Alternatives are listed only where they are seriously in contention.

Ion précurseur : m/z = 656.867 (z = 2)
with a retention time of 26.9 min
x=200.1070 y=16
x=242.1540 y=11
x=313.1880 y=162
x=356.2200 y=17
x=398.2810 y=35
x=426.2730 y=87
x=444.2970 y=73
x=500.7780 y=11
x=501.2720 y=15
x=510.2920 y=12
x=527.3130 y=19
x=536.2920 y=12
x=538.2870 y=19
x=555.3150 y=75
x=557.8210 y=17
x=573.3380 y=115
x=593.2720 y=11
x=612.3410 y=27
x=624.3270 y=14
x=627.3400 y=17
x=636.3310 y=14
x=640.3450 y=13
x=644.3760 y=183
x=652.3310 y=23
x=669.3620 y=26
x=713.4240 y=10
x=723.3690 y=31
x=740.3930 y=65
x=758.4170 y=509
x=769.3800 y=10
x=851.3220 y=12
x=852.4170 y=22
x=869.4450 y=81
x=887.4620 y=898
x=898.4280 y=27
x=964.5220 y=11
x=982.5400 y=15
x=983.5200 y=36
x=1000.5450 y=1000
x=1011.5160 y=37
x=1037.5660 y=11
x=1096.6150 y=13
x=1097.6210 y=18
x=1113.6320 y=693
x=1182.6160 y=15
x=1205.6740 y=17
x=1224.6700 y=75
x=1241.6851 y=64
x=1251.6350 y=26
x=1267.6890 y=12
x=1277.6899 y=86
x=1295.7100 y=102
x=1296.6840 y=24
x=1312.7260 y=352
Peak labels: b_3 at 313.1880, int(IIE) at 356.2200, a_4 at 398.2810, b_4 at 426.2730, y_4 at 444.2970, y_9^2 at 500.7780, b_5-NH3 at 538.2870, b_5 at 555.3150, y_5 at 573.3380, y_11-H2O^2 at 612.3410, y_6-NH3 at 627.3400, y_6 at 644.3760, b_6-NH3 at 652.3310, b_6 at 669.3620, b_7-NH3 at 723.3690, b_7 at 740.3930, y_7 at 758.4170, b_8-NH3 at 852.4170, b_8 at 869.4450, y_8 at 887.4620, y_9-H2O at 982.5400, y_9-NH3 at 983.5200, y_9 at 1000.5450, y_10-NH3 at 1096.6150, y_10 at 1113.6320, y_11-NH3 at 1224.6700, y_11 at 1241.6851, prec at 1312.7260
Sequence: AQIIENAEGLVR
Probability correct: 0.99
Other possibilities: none
Elemental formula: C56H97N17O19; Theoretical neutral mass: 1311.7147 Da; Backbone bonds with an ion: 8 of 11; Neutral mass: 1311.719 Da; Residues whose order the peaks leave open: G9-R12

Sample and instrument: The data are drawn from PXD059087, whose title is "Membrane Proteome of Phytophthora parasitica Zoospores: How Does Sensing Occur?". Taxonomy: Phytophthora nicotianae. Recorded for this sample: material: zoospore flagella membrane fraction; time: zoospore stage; medium: V8 liquid medium, then 2% water agar for 7 days, zoospores released in water; extract: membrane-enriched (Mem-PER), SDS-PAGE gel band in-gel tryptic digest. Digestion of the proteins employed trypsin. What were the spectra measured on? timsTOF Pro.